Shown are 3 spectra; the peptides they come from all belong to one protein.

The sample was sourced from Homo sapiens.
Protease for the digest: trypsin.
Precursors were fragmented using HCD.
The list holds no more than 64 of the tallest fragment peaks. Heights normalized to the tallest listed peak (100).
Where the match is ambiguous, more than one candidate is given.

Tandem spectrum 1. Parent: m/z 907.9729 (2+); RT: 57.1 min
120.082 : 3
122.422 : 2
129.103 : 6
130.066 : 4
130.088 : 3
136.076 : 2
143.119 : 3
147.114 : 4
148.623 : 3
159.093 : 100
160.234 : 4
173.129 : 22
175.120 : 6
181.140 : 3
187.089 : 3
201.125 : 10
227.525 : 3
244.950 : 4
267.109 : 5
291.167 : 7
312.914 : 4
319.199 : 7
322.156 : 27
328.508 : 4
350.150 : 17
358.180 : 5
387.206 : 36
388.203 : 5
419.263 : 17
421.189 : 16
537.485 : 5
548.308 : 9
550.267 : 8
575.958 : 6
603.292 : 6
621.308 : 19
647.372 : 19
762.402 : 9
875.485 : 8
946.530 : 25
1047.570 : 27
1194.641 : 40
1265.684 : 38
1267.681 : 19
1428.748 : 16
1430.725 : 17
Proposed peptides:
- SIWYAFTALDVEKSGK [very strong, 99%]
Interpreted peaks: 147.114 -> y1, 291.167 -> y3, 419.263 -> y4, 548.308 -> y5, 647.372 -> y6, 762.402 -> y7, 875.485 -> y8, 946.530 -> y9, 1047.570 -> y10, 1194.641 -> y11, 1265.684 -> y12, 1428.748 -> y13, 201.125 -> b2, 387.206 -> b3, 550.267 -> b4, 621.308 -> b5, 129.103 -> y1-H2O, 130.088 -> y1-NH3, 603.292 -> b5-H2O, 173.129 -> a2, 322.156 -> internal-WY-CO, 350.150 -> internal-WY, 421.189 -> internal-WYA, 120.082 -> F immonium, 136.076 -> Y immonium, 159.093 -> W immonium

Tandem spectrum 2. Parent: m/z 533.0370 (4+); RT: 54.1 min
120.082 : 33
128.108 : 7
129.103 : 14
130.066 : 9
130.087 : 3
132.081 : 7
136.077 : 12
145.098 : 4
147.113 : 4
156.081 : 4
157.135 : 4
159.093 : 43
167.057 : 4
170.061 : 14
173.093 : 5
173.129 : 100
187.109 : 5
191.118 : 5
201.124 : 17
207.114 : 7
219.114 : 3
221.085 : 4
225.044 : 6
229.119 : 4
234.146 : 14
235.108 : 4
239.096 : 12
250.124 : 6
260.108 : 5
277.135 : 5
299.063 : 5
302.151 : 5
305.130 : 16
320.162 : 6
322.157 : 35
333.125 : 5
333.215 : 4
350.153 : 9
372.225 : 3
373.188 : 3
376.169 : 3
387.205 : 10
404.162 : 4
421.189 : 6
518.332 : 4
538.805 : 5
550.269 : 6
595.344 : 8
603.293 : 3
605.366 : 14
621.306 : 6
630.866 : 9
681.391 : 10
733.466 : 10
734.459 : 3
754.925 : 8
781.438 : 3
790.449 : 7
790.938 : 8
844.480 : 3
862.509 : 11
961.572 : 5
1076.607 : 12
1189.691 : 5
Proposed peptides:
- SIWYAFTALDVEKSGKVSK [very strong, 99%]
Interpreted peaks: 147.113 -> y1, 234.146 -> y2, 333.215 -> y3, 518.332 -> y5, 605.366 -> y6, 733.466 -> y7, 862.509 -> y8, 961.572 -> y9, 1076.607 -> y10, 538.805 -> y10²⁺, 1189.691 -> y11, 595.344 -> y11²⁺, 630.866 -> y12²⁺, 681.391 -> y13²⁺, 754.925 -> y14²⁺, 790.449 -> y15²⁺, 201.124 -> b2, 387.205 -> b3, 550.269 -> b4, 621.306 -> b5, 129.103 -> y1-H2O, 130.087 -> y1-NH3, 781.438 -> y15-H2O²⁺, 603.293 -> b5-H2O, 173.129 -> a2, 145.098 -> internal-TA-CO, 173.093 -> internal-TA, 187.109 -> internal-VS, 191.118 -> internal-AF-CO, 207.114 -> internal-YA-CO, 219.114 -> internal-AF, 229.119 -> internal-LD, 235.108 -> internal-YA, 302.151 -> internal-AFT-H2O, 320.162 -> internal-AFT, 322.157 -> internal-WY-CO, 350.153 -> internal-WY, 372.225 -> internal-SGKV, 421.189 -> internal-WYA, 120.082 -> F immonium, 136.077 -> Y immonium, 159.093 -> W immonium

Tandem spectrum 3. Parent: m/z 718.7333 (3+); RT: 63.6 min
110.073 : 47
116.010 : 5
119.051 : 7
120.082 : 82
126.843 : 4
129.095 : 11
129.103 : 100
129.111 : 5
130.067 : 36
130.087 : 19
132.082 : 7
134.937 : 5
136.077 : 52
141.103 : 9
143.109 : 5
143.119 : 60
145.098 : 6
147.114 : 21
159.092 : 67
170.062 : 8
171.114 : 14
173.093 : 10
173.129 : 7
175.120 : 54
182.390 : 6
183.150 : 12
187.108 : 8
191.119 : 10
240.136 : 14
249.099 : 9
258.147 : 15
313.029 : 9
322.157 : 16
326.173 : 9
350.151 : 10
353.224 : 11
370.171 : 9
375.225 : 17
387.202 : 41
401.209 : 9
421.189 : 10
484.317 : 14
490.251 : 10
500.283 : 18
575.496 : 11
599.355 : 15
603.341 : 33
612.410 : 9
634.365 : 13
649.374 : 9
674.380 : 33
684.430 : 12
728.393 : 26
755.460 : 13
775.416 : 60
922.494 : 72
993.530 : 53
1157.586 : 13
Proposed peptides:
- KELLKSIWYAFTALDVEK [very strong, 99%]
Interpreted peaks: 147.114 -> y1, 375.225 -> y3, 490.251 -> y4, 603.341 -> y5, 674.380 -> y6, 775.416 -> y7, 922.494 -> y8, 993.530 -> y9, 728.393 -> y12²⁺, 258.147 -> b2, 484.317 -> b4, 612.410 -> b5, 129.103 -> y1-H2O, 130.087 -> y1-NH3, 130.067 -> y2-NH3²⁺, 240.136 -> b2-H2O, 353.224 -> b3-H2O, 145.098 -> internal-TA-CO, 173.093 -> internal-TA, 322.157 -> internal-WY-CO, 350.151 -> internal-WY, 387.202 -> internal-SIW, 401.209 -> internal-TALD, 421.189 -> internal-WYA, 120.082 -> F immonium, 136.077 -> Y immonium, 159.092 -> W immonium

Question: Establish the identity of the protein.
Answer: Differentially expressed in FDCP 6 homolog (DEF6, Q9H4E7).

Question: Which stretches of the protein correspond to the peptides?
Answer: KELLKSIWYAFTALDVEK (5-22), SIWYAFTALDVEKSGK (10-25), SIWYAFTALDVEKSGKVSK (10-28).

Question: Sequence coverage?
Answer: 24 of 631 residues covered (4%).